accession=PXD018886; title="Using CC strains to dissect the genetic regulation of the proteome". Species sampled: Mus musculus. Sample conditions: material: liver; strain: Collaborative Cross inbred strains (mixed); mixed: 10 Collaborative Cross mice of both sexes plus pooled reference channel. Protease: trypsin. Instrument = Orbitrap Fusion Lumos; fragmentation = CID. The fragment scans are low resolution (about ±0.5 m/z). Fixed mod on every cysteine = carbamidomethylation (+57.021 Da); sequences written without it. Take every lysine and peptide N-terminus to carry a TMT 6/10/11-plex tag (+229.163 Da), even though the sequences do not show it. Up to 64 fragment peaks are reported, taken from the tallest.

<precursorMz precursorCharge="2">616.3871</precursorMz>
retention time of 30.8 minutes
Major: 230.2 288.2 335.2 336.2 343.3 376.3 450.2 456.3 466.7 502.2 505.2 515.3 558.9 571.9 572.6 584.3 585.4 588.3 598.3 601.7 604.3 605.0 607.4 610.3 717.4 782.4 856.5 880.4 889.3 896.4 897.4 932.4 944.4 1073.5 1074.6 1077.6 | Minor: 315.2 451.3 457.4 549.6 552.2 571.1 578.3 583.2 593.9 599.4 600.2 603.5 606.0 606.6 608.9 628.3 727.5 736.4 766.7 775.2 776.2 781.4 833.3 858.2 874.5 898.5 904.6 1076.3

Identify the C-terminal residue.
The residue is lysine (K).

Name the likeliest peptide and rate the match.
{"LGDLVEK": "fairly high, 90%"}

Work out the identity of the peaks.
315.2: a1+, 343.3: b1+, 376.3: y1+, 505.2: y2+, 515.3: b3+, 604.3: y3+, 607.4: parent-H2O++, 610.3: b4-H2O+, 628.3: b4+, 717.4: y4+, 727.5: b5+, 856.5: b6+